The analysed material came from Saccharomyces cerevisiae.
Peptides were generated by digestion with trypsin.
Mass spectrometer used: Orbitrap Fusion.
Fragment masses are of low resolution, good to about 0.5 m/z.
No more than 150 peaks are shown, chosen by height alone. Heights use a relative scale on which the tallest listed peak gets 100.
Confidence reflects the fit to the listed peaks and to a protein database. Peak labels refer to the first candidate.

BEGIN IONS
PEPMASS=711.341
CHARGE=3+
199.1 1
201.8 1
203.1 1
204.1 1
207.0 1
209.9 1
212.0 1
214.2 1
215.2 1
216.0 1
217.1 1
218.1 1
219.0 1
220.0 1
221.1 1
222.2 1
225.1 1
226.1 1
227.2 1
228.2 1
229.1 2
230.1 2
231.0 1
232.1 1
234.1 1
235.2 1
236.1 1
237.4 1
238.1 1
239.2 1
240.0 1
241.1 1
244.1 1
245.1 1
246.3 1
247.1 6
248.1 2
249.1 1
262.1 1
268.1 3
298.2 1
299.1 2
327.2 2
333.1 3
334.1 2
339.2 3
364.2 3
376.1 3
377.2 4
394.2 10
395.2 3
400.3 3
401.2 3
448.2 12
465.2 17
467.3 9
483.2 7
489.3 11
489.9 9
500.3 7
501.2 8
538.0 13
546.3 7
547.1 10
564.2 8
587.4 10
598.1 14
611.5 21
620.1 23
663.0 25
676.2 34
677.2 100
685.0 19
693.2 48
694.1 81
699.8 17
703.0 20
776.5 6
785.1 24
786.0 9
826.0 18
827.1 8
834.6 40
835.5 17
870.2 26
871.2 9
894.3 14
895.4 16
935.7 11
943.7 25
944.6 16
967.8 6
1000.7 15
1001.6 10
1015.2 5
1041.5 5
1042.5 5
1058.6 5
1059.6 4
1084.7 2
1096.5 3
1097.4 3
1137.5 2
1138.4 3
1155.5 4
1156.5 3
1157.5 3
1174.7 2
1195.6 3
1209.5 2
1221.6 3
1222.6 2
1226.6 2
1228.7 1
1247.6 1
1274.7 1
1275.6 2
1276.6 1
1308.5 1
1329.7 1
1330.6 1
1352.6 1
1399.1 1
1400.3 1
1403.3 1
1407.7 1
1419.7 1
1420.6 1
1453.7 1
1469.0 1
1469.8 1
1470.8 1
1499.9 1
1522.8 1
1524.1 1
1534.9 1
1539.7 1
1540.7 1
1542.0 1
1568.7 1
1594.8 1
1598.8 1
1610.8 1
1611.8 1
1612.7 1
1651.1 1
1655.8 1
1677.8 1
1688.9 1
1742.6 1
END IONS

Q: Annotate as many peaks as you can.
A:
ion	m/z
y2	247.1
y3	394.2
y4	465.2
y6	693.2
y8	894.3
y9	1041.5
y10	1155.5
y11	1226.6
b3	268.1
b4	339.2
b5	467.3
b10 2+	489.3
b12 2+	620.1
b15 2+	785.1
b16 2+	834.6
b17 2+	870.2
b18 2+	943.7
b19 2+	1000.7
y3-H2O	376.1
y3-NH3	377.2
y4-NH3	448.2
y6-NH3	676.2
y10-NH3	1138.4
b12-NH3	1221.6
y5 or b6	564.2
y3 M+1	395.2
y10 M+1	1156.5
b12-NH3 M+1	1222.6

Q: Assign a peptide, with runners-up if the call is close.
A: PVAAKPDNLANFSNEVAM[Oxidation]NN, 99%

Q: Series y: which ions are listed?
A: y2, y3, y4, y6, y8, y9, y10 and y11.